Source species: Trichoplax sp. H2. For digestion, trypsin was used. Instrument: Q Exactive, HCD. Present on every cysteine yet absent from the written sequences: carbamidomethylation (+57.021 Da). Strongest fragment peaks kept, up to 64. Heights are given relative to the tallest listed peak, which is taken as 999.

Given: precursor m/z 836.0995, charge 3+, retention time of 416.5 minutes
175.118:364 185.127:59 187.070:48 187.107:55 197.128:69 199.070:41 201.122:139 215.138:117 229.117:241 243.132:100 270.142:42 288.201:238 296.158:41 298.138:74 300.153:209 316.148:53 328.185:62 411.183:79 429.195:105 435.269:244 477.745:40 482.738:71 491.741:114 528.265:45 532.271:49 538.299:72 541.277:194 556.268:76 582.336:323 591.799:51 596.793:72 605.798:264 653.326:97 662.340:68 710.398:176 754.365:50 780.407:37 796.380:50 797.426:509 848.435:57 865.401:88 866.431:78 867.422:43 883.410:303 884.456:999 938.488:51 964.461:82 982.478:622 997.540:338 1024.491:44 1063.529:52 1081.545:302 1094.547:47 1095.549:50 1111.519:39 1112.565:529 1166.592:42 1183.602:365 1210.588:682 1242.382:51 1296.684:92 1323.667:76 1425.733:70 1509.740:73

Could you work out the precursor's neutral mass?
Applying (m/z − 1.00728) × 3 yields 2505.277 Da.

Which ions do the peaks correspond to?
y7 884.46 | b11 1210.59 | b9 982.48 | y9 1112.57 | y6 797.43 | y10 1183.60 | y1 175.12 | y8 997.54 | y4 582.34 | b8 883.41 | b10 1081.55 | b11(2+) 605.80 | y3 435.27 | internal EV 229.12 | y2 288.20 | internal IAD 300.15 | b10(2+) 541.28 | y5 710.40 | internal VT 201.12 | internal TI 215.14 | b9(2+) 491.74 | internal EIAD 429.20 | internal EI 243.13 | b6 653.33 | y11 1296.68 | b8-18 865.40 | b9-18 964.46 | b12 1323.67 | internal DLS-18 298.14 | b14 1509.74 | b5 538.30 | b11-18(2+) 596.79 | b9-18(2+) 482.74 | y12 1425.73 | internal TI-18 197.13 | b12(2+) 662.34 | internal EVV 328.19 | internal IA 185.13 | b2 187.11 | internal DLS 316.15 | b10-18 1063.53 | b7 754.37 | y9-17 1095.55 | b10-18(2+) 532.27 | internal AD 187.07 | y9-18 1094.55 | b3-18 270.14 | b21(2+) 1166.59 | y6-17 780.41

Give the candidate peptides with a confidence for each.
#1 SVTIHDTEVVEIADLSSQFFLR | very high, 99%

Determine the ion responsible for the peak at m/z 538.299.
You are looking at b5 at m/z 538.299, which corresponds to the first 5 residues (SVTIH), charge 1+.